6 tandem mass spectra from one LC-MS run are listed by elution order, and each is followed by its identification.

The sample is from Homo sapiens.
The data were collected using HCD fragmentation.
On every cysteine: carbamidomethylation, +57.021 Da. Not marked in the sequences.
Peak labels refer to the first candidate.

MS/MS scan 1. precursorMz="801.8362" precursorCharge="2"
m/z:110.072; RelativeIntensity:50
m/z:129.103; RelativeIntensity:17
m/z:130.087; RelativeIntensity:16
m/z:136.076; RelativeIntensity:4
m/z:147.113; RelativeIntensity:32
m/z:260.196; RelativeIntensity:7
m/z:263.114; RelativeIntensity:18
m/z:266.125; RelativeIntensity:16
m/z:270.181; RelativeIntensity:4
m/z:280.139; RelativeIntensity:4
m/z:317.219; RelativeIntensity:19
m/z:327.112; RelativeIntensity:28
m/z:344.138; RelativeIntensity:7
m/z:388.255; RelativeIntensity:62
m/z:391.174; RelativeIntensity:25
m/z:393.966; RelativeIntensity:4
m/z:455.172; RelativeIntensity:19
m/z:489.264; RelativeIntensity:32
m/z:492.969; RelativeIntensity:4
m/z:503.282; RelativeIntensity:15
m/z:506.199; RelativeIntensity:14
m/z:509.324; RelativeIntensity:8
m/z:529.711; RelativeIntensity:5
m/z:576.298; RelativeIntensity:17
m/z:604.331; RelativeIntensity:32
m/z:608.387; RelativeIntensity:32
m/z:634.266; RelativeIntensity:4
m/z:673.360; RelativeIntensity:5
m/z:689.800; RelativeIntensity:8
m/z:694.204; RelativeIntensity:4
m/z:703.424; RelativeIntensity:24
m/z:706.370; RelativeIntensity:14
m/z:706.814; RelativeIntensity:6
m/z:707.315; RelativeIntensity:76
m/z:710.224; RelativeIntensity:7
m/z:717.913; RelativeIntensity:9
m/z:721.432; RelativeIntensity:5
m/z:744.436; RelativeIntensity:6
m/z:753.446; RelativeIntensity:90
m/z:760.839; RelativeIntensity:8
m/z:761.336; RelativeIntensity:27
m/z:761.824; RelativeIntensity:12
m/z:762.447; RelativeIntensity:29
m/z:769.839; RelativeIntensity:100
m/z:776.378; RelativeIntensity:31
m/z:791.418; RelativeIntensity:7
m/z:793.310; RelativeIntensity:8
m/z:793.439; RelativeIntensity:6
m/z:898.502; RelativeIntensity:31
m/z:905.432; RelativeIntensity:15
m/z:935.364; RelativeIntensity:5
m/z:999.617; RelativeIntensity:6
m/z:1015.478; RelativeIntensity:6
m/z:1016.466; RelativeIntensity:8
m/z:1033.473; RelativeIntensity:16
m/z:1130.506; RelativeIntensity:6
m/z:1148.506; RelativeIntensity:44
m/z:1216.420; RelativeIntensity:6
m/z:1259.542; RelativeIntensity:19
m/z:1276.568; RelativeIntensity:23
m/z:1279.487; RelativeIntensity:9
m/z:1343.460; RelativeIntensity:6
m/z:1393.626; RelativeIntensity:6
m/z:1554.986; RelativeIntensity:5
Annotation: y1 at 147.113 | y2 at 260.196 | y3 at 317.219 | y4 at 388.255 | y5 at 503.282 | y6 at 604.331 | y8 at 776.378 | y10 at 1033.473 | y11 at 1148.506 | y12 at 1276.568 | y13^2 at 707.315 | b2 at 327.112 | b3 at 455.172 | y1-H2O at 129.103 | y1-NH3 at 130.087 | y12-NH3 at 1259.542 | b2-CH4SO at 263.114 | b3-CH4SO at 391.174 | b4-CH4SO at 506.199 | b12-CH4SO at 1279.487 | parent-CH4SO^2 at 769.839 | internal-HQ at 266.125 | imm. H at 110.072
Likeliest peptide: [Acetyl]-M[Oxidation]HQDQEGDTDAGLK
Confidence: confident
Alternative assignments: nothing close
Calculated monoisotopic mass: 1601.6628 Da
Order taken from the database: Q5-E6, G7-D8

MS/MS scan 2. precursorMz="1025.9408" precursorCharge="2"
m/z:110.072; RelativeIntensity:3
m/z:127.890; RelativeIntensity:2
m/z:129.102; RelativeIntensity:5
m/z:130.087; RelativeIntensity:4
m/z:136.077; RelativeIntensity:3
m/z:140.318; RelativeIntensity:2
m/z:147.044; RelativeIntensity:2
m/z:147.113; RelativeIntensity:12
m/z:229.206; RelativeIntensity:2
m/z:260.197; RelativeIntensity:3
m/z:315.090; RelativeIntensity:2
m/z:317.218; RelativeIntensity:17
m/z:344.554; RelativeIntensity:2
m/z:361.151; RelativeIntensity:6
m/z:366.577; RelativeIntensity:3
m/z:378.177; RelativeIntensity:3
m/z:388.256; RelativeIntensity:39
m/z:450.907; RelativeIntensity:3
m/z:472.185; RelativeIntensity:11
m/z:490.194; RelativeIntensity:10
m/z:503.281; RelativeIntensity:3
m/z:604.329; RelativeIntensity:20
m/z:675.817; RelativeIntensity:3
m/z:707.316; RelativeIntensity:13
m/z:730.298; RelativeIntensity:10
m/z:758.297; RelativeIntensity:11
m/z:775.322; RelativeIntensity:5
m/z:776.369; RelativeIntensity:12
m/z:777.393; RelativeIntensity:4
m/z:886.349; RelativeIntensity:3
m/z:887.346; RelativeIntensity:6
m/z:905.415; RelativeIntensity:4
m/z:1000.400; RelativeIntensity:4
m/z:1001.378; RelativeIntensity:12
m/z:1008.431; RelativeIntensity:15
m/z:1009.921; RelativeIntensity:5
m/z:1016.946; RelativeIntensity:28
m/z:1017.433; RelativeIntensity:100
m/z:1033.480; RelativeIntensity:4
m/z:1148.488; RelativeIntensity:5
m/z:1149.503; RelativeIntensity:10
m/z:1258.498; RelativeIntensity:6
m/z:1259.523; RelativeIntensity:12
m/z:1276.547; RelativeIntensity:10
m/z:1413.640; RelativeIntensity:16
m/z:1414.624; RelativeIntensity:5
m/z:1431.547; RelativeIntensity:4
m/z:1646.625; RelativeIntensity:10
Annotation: y1 at 147.113 | y2 at 260.197 | y3 at 317.218 | y4 at 388.256 | y5 at 503.281 | y6 at 604.329 | y8 at 776.369 | y9 at 905.415 | y10 at 1033.480 | y13 at 1413.640 | y13^2 at 707.316 | b7 at 775.322 | y1-H2O at 129.102 | y1-NH3 at 130.087 | y12-NH3 at 1259.523 | b5-NH3 at 490.194 | b7-NH3 at 758.297 | b8-NH3 at 886.349 | b9-H2O at 1000.400 | b9-NH3 at 1001.378 | b17-H2O^2 at 887.346 | parent-H2O^2 at 1016.946 | parent-NH3^2 at 1017.433 | imm. H at 110.072 | imm. Y at 136.077
Likeliest peptide: QGGYTMHQDQEGDTDAGLK
Confidence: confident
Alternative assignments: nothing close
Calculated monoisotopic mass: 2049.8698 Da
Order taken from the database: Q1-M6, Q8-D9, G12-D13

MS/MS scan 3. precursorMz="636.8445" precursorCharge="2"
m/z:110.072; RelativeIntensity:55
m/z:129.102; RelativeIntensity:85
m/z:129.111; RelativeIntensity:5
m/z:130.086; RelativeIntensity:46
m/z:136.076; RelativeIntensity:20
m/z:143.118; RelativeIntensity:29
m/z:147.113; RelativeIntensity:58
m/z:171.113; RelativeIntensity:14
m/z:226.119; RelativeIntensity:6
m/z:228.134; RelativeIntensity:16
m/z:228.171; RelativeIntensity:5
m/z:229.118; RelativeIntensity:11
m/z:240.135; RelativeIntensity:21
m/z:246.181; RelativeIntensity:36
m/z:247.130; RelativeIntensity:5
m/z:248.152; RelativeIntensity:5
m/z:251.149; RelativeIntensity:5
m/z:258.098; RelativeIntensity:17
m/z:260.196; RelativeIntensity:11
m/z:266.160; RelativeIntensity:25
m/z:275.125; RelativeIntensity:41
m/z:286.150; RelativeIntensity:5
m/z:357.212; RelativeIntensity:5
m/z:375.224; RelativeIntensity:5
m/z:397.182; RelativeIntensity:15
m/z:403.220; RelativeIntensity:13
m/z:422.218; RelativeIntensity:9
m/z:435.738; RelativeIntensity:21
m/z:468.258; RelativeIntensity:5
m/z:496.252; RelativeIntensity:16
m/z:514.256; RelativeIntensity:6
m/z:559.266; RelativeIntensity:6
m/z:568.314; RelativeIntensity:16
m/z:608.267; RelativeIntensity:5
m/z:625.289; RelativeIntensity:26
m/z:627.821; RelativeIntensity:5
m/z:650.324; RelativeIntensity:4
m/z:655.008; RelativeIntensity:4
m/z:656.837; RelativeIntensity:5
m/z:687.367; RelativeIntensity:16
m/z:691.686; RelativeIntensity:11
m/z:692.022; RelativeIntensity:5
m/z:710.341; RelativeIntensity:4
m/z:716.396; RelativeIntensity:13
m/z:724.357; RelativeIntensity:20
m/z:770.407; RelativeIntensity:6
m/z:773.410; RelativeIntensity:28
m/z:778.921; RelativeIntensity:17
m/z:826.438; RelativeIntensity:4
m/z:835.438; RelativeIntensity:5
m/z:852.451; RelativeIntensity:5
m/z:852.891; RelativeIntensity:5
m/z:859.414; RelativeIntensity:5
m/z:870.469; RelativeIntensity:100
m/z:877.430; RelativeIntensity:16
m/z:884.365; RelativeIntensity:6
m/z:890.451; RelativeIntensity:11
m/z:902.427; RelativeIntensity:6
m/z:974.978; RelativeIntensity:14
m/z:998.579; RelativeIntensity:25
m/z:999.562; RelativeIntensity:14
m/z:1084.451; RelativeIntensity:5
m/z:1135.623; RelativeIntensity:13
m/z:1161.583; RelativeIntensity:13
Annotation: y1 at 147.113 | y2 at 246.181 | y3 at 375.224 | y7 at 716.396 | y8 at 773.410 | y9 at 870.469 | y9^2 at 435.738 | y11 at 1135.623 | y11^2 at 568.314 | b2 at 275.125 | b3 at 403.220 | b10^2 at 514.256 | y1-H2O at 129.102 | y1-NH3 at 130.086 | y2-H2O at 228.171 | y3-H2O at 357.212 | y9-H2O at 852.451 | a2 at 247.130 | internal-QV at 228.134 | internal-VE at 229.118 | internal-HK at 266.160 | internal-PGGGQ at 397.182 | internal-PGGGQV at 496.252 | imm. H at 110.072
Likeliest peptide: HHKPGGGQVEVK
Confidence: confident
Alternative assignments: nothing close
Calculated monoisotopic mass: 1271.6735 Da
Order taken from the database: G6-V9

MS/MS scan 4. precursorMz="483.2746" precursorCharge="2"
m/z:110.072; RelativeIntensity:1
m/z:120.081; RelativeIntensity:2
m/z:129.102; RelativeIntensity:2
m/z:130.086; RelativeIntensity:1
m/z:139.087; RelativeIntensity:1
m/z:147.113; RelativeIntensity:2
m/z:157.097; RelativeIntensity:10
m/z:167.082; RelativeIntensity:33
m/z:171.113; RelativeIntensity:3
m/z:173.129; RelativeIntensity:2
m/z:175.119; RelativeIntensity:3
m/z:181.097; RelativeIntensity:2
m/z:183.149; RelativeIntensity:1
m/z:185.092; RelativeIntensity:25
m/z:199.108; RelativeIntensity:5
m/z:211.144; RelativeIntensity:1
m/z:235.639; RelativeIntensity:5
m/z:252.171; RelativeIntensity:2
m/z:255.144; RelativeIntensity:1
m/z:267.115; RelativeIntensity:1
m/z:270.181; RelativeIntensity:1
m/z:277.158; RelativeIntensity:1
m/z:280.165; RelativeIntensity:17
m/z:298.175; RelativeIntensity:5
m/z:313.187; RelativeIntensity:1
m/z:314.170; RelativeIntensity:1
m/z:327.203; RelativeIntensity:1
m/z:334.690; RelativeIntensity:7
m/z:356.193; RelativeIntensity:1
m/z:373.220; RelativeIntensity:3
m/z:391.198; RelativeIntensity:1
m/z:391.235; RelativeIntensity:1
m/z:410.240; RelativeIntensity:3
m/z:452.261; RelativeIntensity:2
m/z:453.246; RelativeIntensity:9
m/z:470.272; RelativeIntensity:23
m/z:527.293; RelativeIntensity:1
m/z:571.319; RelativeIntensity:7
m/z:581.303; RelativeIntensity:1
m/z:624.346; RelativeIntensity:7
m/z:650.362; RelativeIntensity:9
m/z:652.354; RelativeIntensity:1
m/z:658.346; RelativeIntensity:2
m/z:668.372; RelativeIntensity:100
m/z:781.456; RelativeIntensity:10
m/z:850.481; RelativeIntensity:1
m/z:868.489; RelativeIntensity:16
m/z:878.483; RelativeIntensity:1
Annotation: y1 at 175.119 | y3 at 373.220 | y4 at 470.272 | y4^2 at 235.639 | y5 at 571.319 | y6 at 668.372 | y6^2 at 334.690 | y7 at 781.456 | y7^2 at 391.235 | y8 at 868.489 | b2 at 185.092 | b3 at 298.175 | y3-NH3 at 356.193 | y4-H2O at 452.261 | y4-NH3 at 453.246 | y5-H2O^2 at 277.158 | y6-H2O at 650.362 | y8-H2O at 850.481 | b2-H2O at 167.082 | b3-H2O at 280.165 | a2 at 157.097 | a3 at 270.181 | internal-PT-CO at 171.113 | internal-PT-H2O at 181.097 | internal-LP-CO at 183.149 | internal-PT at 199.108 | internal-LP at 211.144
Likeliest peptide: PSLPTPPTR
Confidence: confident
Alternative assignments: nothing close
Calculated monoisotopic mass: 964.5342 Da
Order taken from the database: P7-T8

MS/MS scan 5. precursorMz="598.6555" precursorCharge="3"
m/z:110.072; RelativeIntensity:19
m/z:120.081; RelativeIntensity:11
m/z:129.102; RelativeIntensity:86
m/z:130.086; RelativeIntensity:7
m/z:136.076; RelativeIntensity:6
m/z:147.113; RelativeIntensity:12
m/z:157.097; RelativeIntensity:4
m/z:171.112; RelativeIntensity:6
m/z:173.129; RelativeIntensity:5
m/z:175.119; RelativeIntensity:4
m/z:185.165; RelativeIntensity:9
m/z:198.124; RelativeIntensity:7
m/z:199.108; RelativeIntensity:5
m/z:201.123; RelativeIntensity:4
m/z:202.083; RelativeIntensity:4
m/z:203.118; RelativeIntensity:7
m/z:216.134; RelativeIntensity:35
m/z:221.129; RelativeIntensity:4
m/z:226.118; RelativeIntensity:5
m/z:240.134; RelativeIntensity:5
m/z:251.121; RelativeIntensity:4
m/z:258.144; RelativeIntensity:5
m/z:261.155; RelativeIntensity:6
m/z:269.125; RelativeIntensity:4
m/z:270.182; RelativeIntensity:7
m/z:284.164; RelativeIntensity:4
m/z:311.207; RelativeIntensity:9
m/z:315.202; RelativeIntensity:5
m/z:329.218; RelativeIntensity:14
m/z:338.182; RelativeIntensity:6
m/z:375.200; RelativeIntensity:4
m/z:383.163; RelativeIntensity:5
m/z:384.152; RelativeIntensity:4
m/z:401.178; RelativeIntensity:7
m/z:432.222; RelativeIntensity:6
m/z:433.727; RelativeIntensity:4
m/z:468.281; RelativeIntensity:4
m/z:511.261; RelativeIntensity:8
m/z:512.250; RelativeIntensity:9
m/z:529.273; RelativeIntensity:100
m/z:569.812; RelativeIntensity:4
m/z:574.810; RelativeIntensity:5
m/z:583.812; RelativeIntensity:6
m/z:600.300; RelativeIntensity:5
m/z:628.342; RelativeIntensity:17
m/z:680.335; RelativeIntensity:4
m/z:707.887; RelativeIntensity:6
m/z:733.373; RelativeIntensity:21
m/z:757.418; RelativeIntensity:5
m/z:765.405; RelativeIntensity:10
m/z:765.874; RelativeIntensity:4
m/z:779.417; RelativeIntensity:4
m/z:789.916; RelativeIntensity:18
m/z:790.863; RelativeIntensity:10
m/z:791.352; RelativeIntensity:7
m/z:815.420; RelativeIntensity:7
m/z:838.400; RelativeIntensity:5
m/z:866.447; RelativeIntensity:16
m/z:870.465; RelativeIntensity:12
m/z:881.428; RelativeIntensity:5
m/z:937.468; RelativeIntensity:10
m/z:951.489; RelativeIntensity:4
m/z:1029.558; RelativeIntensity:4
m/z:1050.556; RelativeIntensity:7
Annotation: y1 at 147.113 | y2 at 261.155 | y4 at 375.200 | y5 at 432.222 | y6 at 529.273 | y7 at 628.342 | y8 at 765.405 | y9 at 866.447 | y9^2 at 433.727 | y15^2 at 733.373 | y16^2 at 789.916 | b2 at 216.134 | b3 at 329.218 | b8 at 815.420 | b10 at 1029.558 | b11^2 at 583.812 | y1-H2O at 129.102 | y1-NH3 at 130.086 | y6-NH3 at 512.250 | b2-H2O at 198.124 | b2-NH3 at 199.108 | b3-H2O at 311.207 | b11-H2O^2 at 574.810 | internal-IG at 171.112 | internal-SL-CO at 173.129 | internal-SL at 201.123 | internal-IGS-H2O at 240.134 | internal-IGS at 258.144 | internal-PGGG at 269.125 | internal-THV at 338.182 | imm. H at 110.072
Likeliest peptide: SKIGSLDNITHVPGGGNK
Confidence: confident
Alternative assignments: nothing close
Calculated monoisotopic mass: 1792.9432 Da
Order taken from the database: S1-K2, G4-N8

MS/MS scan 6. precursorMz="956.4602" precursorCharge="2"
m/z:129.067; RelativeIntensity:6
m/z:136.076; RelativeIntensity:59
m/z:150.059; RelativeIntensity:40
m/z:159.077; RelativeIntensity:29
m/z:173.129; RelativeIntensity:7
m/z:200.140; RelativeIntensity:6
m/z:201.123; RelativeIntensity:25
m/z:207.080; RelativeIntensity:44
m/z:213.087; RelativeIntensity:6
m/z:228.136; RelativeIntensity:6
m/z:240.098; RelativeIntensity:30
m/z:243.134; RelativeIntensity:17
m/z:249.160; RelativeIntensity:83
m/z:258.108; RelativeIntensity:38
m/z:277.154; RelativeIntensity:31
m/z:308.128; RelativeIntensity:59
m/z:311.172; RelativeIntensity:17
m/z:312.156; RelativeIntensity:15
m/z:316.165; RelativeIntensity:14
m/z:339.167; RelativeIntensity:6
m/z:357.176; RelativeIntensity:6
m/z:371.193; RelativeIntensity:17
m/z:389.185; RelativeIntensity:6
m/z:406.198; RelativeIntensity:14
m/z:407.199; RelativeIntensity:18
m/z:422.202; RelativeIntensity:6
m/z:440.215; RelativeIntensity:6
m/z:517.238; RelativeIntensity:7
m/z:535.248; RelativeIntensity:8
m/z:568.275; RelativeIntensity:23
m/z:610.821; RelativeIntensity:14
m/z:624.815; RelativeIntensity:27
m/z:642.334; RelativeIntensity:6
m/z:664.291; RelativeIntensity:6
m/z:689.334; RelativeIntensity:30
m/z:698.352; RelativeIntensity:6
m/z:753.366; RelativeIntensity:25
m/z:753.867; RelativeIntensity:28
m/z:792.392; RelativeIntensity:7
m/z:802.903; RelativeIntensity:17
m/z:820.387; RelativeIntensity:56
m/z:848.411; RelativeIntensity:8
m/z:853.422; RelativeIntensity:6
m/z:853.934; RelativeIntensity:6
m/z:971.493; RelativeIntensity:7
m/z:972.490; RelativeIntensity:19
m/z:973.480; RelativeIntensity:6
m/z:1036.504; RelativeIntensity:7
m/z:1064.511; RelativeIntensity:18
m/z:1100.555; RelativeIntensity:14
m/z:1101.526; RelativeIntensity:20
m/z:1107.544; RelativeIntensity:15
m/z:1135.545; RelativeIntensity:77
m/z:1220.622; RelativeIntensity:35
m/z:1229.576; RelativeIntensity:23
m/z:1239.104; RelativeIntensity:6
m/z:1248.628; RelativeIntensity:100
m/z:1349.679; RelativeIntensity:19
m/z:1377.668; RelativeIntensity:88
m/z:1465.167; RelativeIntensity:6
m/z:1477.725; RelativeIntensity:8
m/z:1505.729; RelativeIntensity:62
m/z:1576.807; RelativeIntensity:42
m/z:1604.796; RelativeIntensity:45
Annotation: y1 at 150.059 | y2 at 207.080 | y3 at 308.128 | y4 at 407.199 | y8 at 848.411 | y13^2 at 753.867 | b2 at 277.154 | b3 at 406.198 | b5 at 664.291 | b6 at 820.387 | b8 at 1064.511 | b9 at 1135.545 | b9^2 at 568.275 | b10 at 1248.628 | b10^2 at 624.815 | b11 at 1377.668 | b11^2 at 689.334 | b12 at 1505.729 | b12^2 at 753.366 | b13 at 1604.796 | b13^2 at 802.903 | b14^2 at 853.422 | y4-H2O at 389.185 | a2 at 249.160 | a6 at 792.392 | a8 at 1036.504 | a9 at 1107.544 | a11 at 1349.679 | a12 at 1477.725 | a13 at 1576.807 | internal-TG at 159.077 | internal-VT-CO at 173.129 | internal-QV-CO at 200.140 | internal-VT at 201.123 | internal-QV at 228.136 | internal-EQ-H2O at 240.098 | internal-LE at 243.134 | internal-EQ at 258.108 | internal-PFA at 316.165 | internal-EQV-H2O at 339.167 | internal-EQV at 357.176 | internal-IEQ at 371.193 | imm. Y at 136.076
Likeliest peptide: YLEEERPFAIEQVTGM
Confidence: confident
Alternative assignments: nothing close
Calculated monoisotopic mass: 1910.9084 Da
Order taken from the database: Y1-L2, P7-F8